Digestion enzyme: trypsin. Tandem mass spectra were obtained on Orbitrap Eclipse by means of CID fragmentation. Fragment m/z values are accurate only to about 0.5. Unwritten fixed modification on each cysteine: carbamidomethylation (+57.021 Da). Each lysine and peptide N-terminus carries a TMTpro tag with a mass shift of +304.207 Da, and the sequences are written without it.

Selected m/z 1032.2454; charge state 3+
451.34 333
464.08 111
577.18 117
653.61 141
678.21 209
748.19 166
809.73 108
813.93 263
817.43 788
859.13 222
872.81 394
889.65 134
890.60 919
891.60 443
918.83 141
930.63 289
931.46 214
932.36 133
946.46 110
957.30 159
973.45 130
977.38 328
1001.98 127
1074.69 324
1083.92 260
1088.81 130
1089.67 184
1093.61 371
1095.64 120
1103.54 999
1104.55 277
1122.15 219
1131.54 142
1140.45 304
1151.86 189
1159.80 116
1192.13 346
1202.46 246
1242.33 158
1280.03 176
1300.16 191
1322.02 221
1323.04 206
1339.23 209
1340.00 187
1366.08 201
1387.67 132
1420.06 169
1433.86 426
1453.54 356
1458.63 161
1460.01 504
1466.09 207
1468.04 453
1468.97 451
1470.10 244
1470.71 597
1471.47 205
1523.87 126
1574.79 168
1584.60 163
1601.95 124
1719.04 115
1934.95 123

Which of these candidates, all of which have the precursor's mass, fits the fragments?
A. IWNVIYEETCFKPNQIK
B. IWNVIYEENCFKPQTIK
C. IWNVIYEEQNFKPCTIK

Answer: B, IWNVIYEENCFKPQTIK. Count the b and y ions that match: 9 for A, 13 for B and 9 for C.

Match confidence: 99%
Fragment assignments: y1 = 451.34 | b4 = 817.43 | y9 2+ = 872.81 | y5 = 890.60 | y5 isotope = 891.60 | b5 = 930.63 | b5 isotope = 931.46 | y11 2+ = 1001.98 | b6 = 1093.61 | b12 2+ = 1103.54 | b13 2+ = 1151.86 | y16 2+ = 1339.23